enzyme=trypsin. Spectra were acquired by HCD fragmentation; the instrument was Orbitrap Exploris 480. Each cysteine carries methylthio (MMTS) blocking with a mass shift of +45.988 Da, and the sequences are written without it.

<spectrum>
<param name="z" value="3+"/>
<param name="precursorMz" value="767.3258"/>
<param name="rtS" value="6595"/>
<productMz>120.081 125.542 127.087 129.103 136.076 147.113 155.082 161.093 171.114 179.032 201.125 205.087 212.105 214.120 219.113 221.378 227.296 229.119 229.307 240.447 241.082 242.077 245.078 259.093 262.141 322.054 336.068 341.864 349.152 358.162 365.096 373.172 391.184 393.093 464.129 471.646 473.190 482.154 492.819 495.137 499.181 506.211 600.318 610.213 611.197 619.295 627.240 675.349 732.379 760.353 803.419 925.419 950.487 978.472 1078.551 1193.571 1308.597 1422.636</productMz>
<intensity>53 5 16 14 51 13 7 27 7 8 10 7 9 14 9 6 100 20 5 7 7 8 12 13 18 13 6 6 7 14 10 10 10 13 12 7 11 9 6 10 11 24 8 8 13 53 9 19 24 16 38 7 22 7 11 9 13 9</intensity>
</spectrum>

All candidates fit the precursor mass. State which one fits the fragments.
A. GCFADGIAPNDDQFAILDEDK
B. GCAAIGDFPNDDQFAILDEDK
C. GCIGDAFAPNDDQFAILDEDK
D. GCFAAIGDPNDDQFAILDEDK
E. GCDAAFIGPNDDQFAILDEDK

E, GCDAAFIGPNDDQFAILDEDK. b and y ions matched in the spectrum: 13 for A, 13 for B, 13 for C, 13 for D and 17 for E.

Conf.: fairly confident, 90%
Fragment annotation: 147.113 y1, 262.141 y2, 391.184 y3, 506.211 y4, 619.295 y5, 732.379 y6, 803.419 y7, 950.487 y8, 1078.551 y9, 1193.571 y10, 1308.597 y11, 1422.636 y12, 760.353 y13++, 322.054 b3, 393.093 b4, 464.129 b5, 611.197 b6, 129.103 y1-H2O, 373.172 y3-H2O, 179.032 a2, 365.096 a4, 127.087 int GP-CO, 155.082 int GP, 171.114 int IG, 201.125 int LD-CO, 212.105 int PN, 219.113 int AF, 229.119 int LD, 245.078 int DE, 336.068 int CDA, 358.162 int LDE, 473.190 int LDED, 120.081 imm(F)